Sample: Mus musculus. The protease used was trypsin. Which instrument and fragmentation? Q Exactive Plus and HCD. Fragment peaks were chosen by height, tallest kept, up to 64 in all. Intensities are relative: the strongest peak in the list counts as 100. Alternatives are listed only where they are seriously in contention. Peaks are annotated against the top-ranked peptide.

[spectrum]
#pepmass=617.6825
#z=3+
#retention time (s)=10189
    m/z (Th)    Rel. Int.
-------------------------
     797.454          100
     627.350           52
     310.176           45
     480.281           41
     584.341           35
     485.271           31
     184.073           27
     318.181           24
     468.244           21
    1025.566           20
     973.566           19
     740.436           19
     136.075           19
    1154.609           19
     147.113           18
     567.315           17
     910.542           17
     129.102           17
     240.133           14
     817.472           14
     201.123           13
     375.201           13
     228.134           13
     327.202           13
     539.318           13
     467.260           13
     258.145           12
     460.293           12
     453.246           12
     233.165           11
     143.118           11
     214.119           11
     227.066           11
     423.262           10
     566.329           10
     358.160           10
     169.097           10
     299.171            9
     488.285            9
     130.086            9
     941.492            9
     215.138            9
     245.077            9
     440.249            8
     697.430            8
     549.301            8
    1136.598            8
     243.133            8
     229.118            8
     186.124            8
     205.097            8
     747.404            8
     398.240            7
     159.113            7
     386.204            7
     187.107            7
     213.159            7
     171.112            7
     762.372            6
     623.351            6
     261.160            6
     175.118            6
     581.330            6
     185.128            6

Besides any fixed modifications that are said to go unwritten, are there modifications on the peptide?
Yes. Reportable: deamidation on Q8.

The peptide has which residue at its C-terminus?
It is lysine (K).

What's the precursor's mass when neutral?
It is 1850.026 Da, since (m/z − 1.00728) × 3 gives that value.

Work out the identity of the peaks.
| m/z | ion |
|---|---|
| 129.102 | y1-H2O |
| 130.086 | y1-NH3 |
| 136.075 | Y immonium |
| 143.118 | LG-CO internal |
| 147.113 | y1 |
| 159.113 | a2 |
| 169.097 | b2-H2O |
| 171.112 | LG internal |
| 185.128 | AL internal |
| 186.124 | NV-CO internal |
| 187.107 | b2 |
| 201.123 | DL-CO internal |
| 205.097 | FG internal |
| 213.159 | VL internal |
| 214.119 | NV internal |
| 215.138 | LQ[+0.9840]-CO internal |
| 228.134 | LN internal |
| 229.118 | DL internal |
| 233.165 | LF-CO internal |
| 240.133 | b3-H2O |
| 243.133 | LQ[+0.9840] internal |
| 245.077 | Q[+0.9840]D internal |
| 258.145 | b3 |
| 261.160 | LF internal |
| 299.171 | ALN internal |
| 310.176 | y2 |
| 318.181 | GLF internal |
| 327.202 | LNV internal |
| 358.160 | LQ[+0.9840]D internal |
| 375.201 | GLFG internal |
| 386.204 | SALN internal |
| 398.240 | ALNV internal |
| 423.262 | y3 |
| 467.260 | b5-H2O |
| 468.244 | b5-NH3 |
| 480.281 | y4 |
| 485.271 | b5 |
| 566.329 | b6-H2O |
| 567.315 | b6-NH3 |
| 584.341 | b6 |
| 627.350 | y5 |
| 697.430 | b7 |
| 740.436 | y6 |
| 797.454 | y7 |
| 910.542 | y8 |
| 941.492 | b9 |
| 1025.566 | y9 |
| 1136.598 | y10-H2O |
| 1154.609 | y10 |

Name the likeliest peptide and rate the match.
VSALNVLQ[+0.9840]DLGLFGLYK
Confidence: high

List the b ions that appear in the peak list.
b2, b3, b5, b6, b7 and b9.